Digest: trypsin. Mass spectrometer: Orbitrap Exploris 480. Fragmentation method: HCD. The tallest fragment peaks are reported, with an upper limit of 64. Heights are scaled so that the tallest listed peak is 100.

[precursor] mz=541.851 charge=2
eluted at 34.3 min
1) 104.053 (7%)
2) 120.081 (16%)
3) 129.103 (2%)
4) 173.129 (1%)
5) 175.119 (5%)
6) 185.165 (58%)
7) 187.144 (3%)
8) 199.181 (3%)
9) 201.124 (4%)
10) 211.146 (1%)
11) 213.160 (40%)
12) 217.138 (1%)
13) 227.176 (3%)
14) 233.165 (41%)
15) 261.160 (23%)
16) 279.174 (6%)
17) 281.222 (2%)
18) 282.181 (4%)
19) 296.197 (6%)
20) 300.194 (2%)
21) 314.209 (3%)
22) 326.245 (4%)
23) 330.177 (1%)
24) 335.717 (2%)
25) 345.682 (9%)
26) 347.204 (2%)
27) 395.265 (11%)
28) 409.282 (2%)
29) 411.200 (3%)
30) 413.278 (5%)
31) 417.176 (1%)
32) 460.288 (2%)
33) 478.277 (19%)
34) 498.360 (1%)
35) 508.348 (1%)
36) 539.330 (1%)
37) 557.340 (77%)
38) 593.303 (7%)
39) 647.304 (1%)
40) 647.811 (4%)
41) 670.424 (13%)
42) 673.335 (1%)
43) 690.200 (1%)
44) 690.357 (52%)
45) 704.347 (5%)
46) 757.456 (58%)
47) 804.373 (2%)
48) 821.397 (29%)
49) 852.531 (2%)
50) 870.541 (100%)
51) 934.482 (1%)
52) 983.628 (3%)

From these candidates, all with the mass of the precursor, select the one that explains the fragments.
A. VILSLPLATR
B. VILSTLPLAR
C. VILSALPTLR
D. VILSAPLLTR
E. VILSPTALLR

VILSLPLATR (A).

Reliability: very high, 99%
Ion assignments:
mz,ion
870.541,y8
557.340,y5
757.456,y7
185.165,a2
213.160,b2
670.424,y6
395.265,b4-18
296.197,int. ILS-18
279.174,y5^2+
413.278,b4
175.119,y1
326.245,b3
282.181,int. PLA
201.124,int. LS
983.628,y9
199.181,int. IL-28
227.176,int. IL
314.209,int. ILS
852.531,y8-18
335.717,y6^2+
347.204,y3
460.288,y4
173.129,int. LS-28
330.177,y3-17
539.330,y5-18
508.348,b5-18
211.146,int. LP